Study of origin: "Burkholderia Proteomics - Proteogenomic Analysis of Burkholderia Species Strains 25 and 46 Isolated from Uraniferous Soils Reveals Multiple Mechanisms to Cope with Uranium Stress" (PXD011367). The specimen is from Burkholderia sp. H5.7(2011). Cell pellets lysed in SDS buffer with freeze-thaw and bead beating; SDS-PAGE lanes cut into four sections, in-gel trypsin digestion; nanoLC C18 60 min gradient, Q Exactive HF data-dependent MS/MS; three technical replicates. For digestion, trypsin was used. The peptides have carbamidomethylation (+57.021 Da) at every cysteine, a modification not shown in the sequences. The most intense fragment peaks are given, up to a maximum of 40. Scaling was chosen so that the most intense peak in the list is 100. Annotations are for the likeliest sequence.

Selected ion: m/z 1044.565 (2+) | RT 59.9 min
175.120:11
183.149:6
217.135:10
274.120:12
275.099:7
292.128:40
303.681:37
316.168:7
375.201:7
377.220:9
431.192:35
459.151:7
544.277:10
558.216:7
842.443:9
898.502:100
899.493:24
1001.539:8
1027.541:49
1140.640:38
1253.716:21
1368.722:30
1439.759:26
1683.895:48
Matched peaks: {"y1": 175.120, "b3-H2O": 274.120, "b3": 292.128, "internal PFA": 316.168, "y3": 375.201, "internal PFAD": 431.192, "internal PFADL": 544.277, "y15²⁺": 842.443, "y8": 898.502, "y9": 1027.541, "y10": 1140.640, "y11": 1253.716, "y12": 1368.722, "y13": 1439.759, "y15": 1683.895}
Best match: FGSLPFADLLEPAIEIAER
Chance of being right: 0.99
Also possible: none
Molecular formula: C97H150N22O29
Matched intensity: 79%
Bonds covered: 10 of 18
Precursor neutral mass: 2087.115 Da
Order taken from the database: F1-S3, P5-F6, P12-I16, A17-E18